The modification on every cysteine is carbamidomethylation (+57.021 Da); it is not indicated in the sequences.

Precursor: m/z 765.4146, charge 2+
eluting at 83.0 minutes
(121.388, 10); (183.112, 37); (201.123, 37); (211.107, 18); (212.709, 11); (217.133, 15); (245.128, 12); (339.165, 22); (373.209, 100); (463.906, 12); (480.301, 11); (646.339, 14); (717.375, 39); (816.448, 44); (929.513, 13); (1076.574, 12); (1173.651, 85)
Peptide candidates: {"EVQPFLVASSVPEK": 0.90}
PTMs: none | Molecular formula: C70H112N16O22 | Backbone bonds with an ion: 6 of 13 | Neutral mass: 1528.815 Da
Peak annotations:
(121.388, 10) unknown; (183.112, 37) unknown; (201.123, 37) a2; (211.107, 18) b2-H2O; (212.709, 11) unknown; (217.133, 15) PF-CO internal; (245.128, 12) PF internal; (339.165, 22) b3-H2O; (373.209, 100) y3; (463.906, 12) unknown; (480.301, 11) unknown; (646.339, 14) y6; (717.375, 39) y7; (816.448, 44) y8; (929.513, 13) y9; (1076.574, 12) unknown; (1173.651, 85) y11

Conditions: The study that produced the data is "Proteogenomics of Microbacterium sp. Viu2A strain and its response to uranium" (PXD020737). Sample organism: Microbacterium sp. Shotgun proteomics of the bacterium Microbacterium sp. Viu2A exposed to 10 µM uranyl nitrate versus an unexposed control. Cells were sampled 30 min, 4 h and 24 h after exposure, and proteins were identified against a database derived from the strain's complete genome. Sample details: strain: Viu2A. The enzyme used for digestion was trypsin. Note that the instrument was Q Exactive HF.